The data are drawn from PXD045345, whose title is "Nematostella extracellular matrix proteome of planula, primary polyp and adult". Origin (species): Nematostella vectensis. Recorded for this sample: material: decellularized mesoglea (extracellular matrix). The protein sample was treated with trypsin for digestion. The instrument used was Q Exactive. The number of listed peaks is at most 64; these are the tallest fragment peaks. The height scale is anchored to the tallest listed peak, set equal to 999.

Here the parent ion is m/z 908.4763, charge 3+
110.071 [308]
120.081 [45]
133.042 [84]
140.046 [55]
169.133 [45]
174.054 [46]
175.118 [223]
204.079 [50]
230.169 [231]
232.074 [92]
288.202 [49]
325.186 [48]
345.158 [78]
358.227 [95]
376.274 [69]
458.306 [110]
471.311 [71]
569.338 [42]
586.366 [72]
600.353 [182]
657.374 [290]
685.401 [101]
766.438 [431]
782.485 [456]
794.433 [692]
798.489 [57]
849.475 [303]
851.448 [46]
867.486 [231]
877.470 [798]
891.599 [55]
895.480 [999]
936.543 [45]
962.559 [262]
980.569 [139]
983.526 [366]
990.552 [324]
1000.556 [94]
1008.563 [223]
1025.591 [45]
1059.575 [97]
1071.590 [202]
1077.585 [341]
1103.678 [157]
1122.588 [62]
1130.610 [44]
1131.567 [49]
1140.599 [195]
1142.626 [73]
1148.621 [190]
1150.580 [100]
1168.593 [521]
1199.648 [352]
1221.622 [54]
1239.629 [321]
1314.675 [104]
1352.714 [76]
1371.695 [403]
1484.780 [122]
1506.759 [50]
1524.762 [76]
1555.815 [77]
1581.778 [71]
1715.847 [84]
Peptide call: [TMT6plex]-QIEGHTIC[Carbamidomethyl]ALGDGAAW[Dioxidation]PVQGLIR
Confidence in the match: 90%
Not ruled out: nothing close
Molecular formula: C116[13C]4H192N33[15N]O36S | Monoisotopic mass: 2722.4064 Da | Intensity explained: 82% | Bond coverage: 20 of 22 | Organism: Nematostella vectensis | Observed mass: 2722.407 Da | Order not shown by the fragments: P17-V18, G20-L21
Annotated peaks: y1 175.12, y2 288.20, y4 458.31, y5 586.37, y7 782.49, y8 1000.56, y9 1071.59, y10 1142.63, y11 1199.65, y12 1314.68, y13 1371.70, y14 1484.78, y15 1555.82, y16 1715.85, b1 358.23, b2 471.31, b3 600.35, b4 657.37, b5 794.43, b6 895.48, b7 1008.56, b8 1168.59, b9 1239.63, b10 1352.71, b12 1524.76, b13 1581.78, y5-NH3 569.34, y8-NH3 983.53, b6-H2O 877.47, b7-H2O 990.55, b8-H2O 1150.58, b9-H2O 1221.62, b12-H2O 1506.76, a5 766.44, a6 867.49, a7 980.57, a8 1140.60, int(C[Carbamidomethyl]A-CO) 204.08, int(C[Carbamidomethyl]A) 232.07, int(PVQ) 325.19, int(IC[Carbamidomethyl]A) 345.16, imm H 110.07, imm C(cam) 133.04, whole tag 230.17